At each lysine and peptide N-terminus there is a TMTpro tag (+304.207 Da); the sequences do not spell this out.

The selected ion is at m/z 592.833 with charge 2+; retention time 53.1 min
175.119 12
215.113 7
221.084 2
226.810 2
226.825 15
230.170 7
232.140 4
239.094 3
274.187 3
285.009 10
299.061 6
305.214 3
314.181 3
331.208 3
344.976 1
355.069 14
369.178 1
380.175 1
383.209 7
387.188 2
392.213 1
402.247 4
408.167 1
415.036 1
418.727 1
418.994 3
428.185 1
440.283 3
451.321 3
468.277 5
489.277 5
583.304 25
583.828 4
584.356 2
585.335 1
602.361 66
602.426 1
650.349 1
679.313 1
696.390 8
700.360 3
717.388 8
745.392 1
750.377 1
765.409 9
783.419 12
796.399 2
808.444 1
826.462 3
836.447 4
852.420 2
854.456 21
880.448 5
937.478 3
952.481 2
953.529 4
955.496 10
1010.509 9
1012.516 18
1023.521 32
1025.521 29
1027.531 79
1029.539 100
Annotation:
- 175.119: y1
- 215.113: y2-NH3
- 232.140: y2
- 305.214: tag ion
- 314.181: y3-NH3
- 331.208: y3
- 387.188: int. DLSA
- 402.247: y4
- 440.283: a1
- 468.277: b1
- 489.277: y5
- 583.304: b2
- 583.828: precursor-H2O^2
- 584.356: y6-H2O
- 585.335: y6-NH3
- 602.361: y6
- 696.390: b3
- 700.360: y7-NH3
- 717.388: y7
- 765.409: b4-H2O
- 783.419: b4
- 826.462: a5
- 836.447: b5-H2O
- 854.456: b5
- 953.529: b6
Best candidate: YDLSAVGR
Confidence: very strong, 99%
Mods: only the fixed ones | Intensity explained: 37% | Bonds covered: 7 of 7 | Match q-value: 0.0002 | Measured neutral mass: 1183.651 Da

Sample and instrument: Protein cleavage by trypsin. The instrument in this experiment was Orbitrap Fusion Lumos.